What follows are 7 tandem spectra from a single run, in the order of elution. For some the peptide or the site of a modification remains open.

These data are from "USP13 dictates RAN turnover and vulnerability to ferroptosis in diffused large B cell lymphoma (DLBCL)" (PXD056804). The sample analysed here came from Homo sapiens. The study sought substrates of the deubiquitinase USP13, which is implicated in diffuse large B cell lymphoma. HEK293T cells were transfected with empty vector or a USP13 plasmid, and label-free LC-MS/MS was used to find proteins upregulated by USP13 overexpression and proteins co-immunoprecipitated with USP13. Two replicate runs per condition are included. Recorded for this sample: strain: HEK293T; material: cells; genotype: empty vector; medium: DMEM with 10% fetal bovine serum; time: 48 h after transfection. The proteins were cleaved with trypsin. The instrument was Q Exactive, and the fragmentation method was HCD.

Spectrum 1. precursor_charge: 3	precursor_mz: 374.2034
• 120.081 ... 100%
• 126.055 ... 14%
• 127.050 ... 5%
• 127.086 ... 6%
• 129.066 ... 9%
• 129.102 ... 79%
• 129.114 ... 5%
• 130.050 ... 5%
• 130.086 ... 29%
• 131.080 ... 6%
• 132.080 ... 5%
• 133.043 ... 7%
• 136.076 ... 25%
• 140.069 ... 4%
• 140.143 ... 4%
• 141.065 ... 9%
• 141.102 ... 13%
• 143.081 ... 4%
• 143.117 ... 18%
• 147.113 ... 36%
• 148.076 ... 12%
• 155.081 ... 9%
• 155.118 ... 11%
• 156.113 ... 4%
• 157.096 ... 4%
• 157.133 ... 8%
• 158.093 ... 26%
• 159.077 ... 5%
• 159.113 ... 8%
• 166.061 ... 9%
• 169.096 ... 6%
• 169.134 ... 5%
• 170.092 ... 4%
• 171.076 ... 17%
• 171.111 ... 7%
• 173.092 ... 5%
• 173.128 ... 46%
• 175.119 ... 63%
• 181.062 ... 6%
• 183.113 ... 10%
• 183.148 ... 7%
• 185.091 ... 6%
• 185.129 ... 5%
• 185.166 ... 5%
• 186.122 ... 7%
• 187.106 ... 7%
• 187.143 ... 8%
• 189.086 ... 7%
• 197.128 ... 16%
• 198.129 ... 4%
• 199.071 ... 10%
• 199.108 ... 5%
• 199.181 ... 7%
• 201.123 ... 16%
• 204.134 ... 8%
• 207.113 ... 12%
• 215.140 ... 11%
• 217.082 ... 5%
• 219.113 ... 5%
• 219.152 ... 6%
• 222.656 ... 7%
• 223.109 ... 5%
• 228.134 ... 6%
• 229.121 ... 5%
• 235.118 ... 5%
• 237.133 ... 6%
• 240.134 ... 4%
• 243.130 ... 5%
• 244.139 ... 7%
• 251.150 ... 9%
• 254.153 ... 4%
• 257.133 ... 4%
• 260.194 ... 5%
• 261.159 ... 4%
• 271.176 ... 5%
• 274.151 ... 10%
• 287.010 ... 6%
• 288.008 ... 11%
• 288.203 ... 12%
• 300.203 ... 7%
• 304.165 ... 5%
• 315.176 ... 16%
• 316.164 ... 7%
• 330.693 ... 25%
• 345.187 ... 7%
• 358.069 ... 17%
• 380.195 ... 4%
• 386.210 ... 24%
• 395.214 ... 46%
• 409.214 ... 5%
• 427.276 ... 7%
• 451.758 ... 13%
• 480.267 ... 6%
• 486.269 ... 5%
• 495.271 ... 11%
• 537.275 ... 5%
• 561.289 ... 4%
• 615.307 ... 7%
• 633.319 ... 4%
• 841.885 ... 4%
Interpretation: VGSAAQTRAMK as its M+1 isotope, 0.55; KESRLESSGK, 0.15; anything else, 0.30
Fragment matches (first sequence):
- a_2, 129.102
- y_1, 147.113
- y_1-17, 130.086
- b_5, 386.210
- b_4, 315.176
- b_3, 244.139
- b_7, 615.307
- immonium R, 129.114
- b_2, 157.096

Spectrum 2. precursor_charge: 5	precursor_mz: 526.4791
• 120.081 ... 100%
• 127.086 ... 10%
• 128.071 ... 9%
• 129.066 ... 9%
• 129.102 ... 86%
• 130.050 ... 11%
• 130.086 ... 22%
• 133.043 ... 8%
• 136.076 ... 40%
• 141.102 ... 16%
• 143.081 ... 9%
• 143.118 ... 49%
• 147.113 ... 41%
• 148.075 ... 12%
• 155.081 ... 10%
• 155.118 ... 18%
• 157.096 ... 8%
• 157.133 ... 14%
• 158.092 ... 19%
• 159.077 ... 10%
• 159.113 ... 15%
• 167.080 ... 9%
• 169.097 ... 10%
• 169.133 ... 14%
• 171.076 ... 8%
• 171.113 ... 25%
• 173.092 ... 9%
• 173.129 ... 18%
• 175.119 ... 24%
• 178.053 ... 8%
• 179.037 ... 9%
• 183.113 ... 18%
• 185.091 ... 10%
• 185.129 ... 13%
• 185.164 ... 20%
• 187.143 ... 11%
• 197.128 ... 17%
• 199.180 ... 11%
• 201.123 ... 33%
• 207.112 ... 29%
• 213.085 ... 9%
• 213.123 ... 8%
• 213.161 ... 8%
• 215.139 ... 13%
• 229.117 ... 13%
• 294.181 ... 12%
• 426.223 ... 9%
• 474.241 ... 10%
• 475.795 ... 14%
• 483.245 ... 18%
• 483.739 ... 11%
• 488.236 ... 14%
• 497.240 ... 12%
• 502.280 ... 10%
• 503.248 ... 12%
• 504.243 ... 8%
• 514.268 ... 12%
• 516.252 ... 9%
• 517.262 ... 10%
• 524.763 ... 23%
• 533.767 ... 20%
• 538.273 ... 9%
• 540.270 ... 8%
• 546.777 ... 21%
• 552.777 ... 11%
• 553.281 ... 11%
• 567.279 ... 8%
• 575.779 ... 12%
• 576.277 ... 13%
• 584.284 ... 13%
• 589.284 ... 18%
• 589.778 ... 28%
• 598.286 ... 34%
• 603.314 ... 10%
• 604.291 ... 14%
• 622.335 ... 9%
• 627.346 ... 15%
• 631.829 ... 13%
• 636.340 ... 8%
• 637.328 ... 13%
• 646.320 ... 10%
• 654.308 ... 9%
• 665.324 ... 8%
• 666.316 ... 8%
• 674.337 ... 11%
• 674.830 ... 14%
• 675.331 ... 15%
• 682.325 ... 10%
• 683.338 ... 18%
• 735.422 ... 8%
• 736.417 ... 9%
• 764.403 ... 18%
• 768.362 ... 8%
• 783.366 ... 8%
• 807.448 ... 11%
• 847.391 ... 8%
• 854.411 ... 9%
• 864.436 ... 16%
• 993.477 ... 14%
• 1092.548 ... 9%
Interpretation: AVGTPGGGGGGAVPGISAM[Oxidation]SRGDLSQRAK as its M+1 isotope, 0.50; TVSPELILDHEVPSLPAFPGQEPR, 0.15; anything else, 0.35
Fragment matches (first sequence):
- y_1-18, 129.102
- a_2, 143.118
- y_1, 147.113
- y_2-17, 201.123
- b_2, 171.113
- y_1-17, 130.086
- b_6, 483.245
- b_5, 426.223
- b_15, 1092.548
- b_9, 654.308
- b_11, 768.362
- b_7, 540.270

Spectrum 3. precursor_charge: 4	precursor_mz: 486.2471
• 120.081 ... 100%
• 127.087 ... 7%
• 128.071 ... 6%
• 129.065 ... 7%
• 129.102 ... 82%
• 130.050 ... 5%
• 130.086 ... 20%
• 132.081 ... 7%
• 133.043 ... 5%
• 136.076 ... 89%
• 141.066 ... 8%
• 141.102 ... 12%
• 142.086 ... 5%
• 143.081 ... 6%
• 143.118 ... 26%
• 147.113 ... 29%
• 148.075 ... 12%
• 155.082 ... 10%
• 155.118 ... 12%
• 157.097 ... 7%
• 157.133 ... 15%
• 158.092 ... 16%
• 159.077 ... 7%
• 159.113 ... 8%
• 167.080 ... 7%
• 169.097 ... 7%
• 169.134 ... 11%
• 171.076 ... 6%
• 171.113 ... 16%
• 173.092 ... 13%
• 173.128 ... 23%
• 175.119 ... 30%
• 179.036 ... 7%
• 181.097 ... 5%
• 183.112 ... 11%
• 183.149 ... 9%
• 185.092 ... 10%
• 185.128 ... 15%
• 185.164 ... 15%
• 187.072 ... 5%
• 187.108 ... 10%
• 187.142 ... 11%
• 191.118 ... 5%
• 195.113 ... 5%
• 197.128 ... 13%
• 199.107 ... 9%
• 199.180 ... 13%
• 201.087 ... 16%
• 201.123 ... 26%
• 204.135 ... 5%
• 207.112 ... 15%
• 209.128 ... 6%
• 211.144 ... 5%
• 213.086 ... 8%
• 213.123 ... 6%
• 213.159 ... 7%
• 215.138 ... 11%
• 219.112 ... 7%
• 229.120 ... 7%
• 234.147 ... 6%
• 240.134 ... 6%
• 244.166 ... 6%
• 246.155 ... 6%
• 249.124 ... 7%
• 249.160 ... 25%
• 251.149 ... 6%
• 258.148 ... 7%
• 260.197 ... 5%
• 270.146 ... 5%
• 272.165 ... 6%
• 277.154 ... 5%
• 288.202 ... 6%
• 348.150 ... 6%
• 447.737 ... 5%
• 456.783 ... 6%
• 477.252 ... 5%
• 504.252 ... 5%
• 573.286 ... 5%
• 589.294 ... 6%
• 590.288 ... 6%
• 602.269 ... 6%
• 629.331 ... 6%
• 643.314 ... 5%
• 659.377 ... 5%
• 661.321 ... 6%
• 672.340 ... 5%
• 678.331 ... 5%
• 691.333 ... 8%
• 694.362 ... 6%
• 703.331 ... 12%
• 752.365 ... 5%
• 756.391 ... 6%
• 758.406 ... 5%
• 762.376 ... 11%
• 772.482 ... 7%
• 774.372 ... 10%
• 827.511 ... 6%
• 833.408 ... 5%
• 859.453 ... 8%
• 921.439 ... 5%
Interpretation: KEGTGSTATSSSSTAGAAGKGK as its M+1 isotope, 0.80; anything else, 0.20
Fragment matches:
- y_1-18, 129.102
- y_1, 147.113
- y_1-17, 130.086
- b_3^2+, 158.092
- y_2-17, 187.108
- y_16^2+, 691.333
- b_2, 258.148
- b_7, 661.321
- b_2-18, 240.134
- b_7-18, 643.314
- b_9, 833.408
- y_2, 204.135
- b_11^2+, 504.252
- y_8, 659.377

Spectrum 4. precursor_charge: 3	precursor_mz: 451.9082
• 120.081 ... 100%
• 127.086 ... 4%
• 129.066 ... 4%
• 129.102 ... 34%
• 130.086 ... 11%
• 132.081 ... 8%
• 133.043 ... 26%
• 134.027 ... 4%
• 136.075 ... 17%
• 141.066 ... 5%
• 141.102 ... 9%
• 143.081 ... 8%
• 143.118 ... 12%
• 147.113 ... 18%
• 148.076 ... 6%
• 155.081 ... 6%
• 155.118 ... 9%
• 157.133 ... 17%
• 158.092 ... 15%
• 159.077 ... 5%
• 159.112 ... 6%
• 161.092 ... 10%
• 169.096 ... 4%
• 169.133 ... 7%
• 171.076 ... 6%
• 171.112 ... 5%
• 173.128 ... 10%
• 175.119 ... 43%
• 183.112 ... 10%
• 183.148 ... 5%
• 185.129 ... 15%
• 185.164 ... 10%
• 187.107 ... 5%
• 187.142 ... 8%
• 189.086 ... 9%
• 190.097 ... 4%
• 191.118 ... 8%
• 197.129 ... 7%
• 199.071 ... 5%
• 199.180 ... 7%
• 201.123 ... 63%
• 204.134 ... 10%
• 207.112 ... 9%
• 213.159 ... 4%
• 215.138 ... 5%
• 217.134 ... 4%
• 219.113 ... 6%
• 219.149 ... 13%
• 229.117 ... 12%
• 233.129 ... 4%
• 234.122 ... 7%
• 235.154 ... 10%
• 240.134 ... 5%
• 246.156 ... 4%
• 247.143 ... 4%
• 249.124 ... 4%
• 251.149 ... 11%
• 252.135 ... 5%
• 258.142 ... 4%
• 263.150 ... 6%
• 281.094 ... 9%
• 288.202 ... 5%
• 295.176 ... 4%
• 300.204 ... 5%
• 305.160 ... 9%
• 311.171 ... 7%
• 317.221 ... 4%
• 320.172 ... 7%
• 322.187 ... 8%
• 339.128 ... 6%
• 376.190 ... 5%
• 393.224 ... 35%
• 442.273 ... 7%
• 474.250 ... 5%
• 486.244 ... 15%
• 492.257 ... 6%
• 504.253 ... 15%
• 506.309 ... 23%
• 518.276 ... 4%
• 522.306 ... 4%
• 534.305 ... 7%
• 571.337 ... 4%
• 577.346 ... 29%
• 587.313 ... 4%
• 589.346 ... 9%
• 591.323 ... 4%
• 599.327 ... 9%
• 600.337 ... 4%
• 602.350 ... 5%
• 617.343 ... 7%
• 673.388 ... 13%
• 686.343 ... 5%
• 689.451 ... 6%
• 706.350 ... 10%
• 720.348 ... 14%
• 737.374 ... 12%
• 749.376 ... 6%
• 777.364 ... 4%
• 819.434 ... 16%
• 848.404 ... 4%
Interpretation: AAVFRSMNSALGK as its M+2 isotope, 0.40; AAVFRSMN[Deamidated]SALGK as its M+1 isotope, 0.20; anything else, 0.40
Fragment matches (first sequence):
- immonium F, 120.081
- y_1-18, 129.102
- y_1, 147.113
- y_7, 720.348
- y_1-17, 130.086
- y_2, 204.134
- y_6, 589.346
- b_2, 143.081
- y_3^2+, 159.112
- y_3-17, 300.204
- y_2-17, 187.107
- y_3, 317.221
- y_6-18, 571.337
- b_10^2+, 518.276
- y_6^2+, 295.176

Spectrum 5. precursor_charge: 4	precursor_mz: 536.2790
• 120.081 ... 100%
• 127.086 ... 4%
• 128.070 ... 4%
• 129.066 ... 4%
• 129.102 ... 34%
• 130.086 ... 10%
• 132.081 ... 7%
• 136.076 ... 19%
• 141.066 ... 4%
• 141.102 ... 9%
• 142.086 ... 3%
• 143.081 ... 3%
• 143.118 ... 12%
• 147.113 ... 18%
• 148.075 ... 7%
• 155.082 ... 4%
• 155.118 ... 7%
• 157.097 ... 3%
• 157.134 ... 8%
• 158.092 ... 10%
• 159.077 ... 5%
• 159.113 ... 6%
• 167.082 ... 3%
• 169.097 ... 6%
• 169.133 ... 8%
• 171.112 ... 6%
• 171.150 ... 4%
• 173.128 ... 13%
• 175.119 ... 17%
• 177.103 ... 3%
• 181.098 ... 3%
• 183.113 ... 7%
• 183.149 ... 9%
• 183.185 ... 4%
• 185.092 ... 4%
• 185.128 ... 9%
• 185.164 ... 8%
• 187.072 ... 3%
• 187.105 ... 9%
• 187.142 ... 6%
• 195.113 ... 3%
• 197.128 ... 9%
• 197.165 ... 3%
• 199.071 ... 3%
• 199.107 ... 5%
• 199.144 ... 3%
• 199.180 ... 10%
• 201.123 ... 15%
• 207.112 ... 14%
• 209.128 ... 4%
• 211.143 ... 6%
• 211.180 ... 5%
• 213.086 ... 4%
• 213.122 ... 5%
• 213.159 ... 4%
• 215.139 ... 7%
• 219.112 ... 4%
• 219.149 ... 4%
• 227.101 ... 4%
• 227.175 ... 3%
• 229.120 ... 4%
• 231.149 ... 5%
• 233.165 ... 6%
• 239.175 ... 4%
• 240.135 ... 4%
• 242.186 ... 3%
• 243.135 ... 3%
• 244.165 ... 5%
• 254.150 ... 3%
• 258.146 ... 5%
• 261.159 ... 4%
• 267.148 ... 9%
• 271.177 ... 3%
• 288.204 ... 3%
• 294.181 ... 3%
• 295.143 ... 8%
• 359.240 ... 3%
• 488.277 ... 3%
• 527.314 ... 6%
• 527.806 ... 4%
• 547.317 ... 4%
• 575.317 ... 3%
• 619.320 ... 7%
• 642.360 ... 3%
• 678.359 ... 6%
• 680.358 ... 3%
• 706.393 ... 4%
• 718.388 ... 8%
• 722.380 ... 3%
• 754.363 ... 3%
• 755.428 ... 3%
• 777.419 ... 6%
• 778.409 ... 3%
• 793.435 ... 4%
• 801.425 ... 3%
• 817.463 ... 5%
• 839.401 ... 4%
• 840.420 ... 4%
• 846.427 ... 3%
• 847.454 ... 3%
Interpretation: IAWPPPTELGSSGSALEEGIK as its M+3 isotope, 0.70; anything else, 0.30
Fragment matches:
- y_1-18, 129.102
- y_1, 147.113
- y_1-17, 130.086
- b_2, 185.128
- a_2, 157.134
- y_3^2+, 159.113
- y_2-18, 242.186

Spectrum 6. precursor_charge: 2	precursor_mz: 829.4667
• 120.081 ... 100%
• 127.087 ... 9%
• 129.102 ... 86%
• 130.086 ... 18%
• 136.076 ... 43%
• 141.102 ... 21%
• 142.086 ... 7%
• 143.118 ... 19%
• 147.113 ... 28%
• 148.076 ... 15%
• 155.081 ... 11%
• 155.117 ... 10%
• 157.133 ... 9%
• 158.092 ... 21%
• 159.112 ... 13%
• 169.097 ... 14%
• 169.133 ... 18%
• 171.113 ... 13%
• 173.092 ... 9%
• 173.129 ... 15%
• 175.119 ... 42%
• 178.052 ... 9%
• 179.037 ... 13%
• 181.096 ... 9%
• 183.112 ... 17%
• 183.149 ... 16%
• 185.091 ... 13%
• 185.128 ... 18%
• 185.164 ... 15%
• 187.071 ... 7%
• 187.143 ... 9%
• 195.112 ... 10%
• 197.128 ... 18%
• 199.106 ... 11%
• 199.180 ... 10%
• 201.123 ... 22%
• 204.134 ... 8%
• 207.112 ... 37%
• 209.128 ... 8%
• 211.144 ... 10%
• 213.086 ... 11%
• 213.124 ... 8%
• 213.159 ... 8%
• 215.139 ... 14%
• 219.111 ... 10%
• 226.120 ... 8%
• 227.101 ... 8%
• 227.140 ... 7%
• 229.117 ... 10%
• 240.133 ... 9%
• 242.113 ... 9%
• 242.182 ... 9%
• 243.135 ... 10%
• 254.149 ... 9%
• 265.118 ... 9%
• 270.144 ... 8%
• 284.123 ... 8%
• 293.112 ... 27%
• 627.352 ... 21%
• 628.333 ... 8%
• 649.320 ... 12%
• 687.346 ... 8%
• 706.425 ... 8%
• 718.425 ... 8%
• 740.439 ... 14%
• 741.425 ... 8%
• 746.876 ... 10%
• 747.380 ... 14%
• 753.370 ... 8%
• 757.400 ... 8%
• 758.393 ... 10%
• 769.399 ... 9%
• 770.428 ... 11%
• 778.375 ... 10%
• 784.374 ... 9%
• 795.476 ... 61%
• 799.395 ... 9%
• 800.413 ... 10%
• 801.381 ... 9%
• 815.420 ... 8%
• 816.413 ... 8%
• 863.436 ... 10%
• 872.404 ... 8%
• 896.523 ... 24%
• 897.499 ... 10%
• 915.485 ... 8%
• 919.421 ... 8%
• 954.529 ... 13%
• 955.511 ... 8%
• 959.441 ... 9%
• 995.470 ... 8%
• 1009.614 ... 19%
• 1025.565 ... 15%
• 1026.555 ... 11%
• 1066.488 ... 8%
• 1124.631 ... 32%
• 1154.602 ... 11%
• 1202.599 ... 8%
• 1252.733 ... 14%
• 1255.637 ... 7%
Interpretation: KQKASSEGTIPQVQR as its M+1 isotope, 0.80; anything else, 0.20
Fragment matches:
- y_1, 175.119
- y_5, 627.352
- y_1-17, 158.092
- y_6, 740.439
- b_8-17, 799.395
- b_2-17, 240.133
- b_8, 816.413
- b_12^2+, 628.333
- b_12, 1255.637

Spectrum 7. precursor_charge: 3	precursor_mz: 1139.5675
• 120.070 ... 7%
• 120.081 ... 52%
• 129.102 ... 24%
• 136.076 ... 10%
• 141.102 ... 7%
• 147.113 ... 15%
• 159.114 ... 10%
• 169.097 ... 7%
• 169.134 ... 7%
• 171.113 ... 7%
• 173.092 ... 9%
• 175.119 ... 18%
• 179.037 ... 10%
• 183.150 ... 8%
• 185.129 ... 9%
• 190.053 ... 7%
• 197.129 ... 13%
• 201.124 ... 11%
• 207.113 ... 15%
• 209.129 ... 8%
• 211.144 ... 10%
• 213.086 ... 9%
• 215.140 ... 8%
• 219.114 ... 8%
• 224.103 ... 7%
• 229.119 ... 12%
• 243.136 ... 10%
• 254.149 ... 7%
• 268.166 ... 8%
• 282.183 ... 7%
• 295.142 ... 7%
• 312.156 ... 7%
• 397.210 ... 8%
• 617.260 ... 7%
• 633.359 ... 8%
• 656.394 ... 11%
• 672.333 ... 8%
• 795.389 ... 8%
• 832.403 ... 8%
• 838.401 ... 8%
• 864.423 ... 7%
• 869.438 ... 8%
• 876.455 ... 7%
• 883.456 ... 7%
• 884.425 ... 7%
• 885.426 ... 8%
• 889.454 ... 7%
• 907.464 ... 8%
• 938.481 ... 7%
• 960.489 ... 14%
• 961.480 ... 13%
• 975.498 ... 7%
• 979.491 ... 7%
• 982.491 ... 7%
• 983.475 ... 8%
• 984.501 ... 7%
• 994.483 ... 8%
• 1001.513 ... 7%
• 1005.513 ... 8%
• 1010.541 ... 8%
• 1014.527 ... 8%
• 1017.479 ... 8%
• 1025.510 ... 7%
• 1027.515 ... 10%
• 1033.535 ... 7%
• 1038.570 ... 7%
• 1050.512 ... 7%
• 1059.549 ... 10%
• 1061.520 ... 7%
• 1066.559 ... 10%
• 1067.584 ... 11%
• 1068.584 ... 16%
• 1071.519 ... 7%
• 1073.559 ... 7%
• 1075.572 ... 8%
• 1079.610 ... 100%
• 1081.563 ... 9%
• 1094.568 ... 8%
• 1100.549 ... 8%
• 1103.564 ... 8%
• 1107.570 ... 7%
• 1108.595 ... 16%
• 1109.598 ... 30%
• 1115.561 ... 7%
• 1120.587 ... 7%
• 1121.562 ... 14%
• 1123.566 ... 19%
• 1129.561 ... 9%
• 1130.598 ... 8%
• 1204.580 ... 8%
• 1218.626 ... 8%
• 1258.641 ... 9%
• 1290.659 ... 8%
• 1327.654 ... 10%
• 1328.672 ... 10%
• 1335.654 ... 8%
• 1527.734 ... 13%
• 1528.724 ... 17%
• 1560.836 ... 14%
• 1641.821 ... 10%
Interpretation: YDLGRSYAM[Oxidation]QVNQPLQTVLNQLFPGYGNGR as its M+1 isotope, 0.35; YDLGRSYAM[Oxidation]QVN[Deamidated]QPLQTVLNQLFPGYGNGR, 0.15; LGLVEMALDMLQFIWEEAHGQQSEQGSLEK, 0.15; anything else, 0.35
Fragment matches (first sequence):
- immonium F, 120.081
- y_10 isotope, 1109.598
- y_1, 175.119
- y_10, 1108.595
- y_28-17^2+, 1560.836
- immonium Y, 136.076
- y_12, 1335.654
- b_7-17, 838.401
- b_21^2+, 1218.626
- y_15^2+, 832.403
- b_17-18^2+, 982.491
- y_6^2+, 312.156
- y_18^2+, 1001.513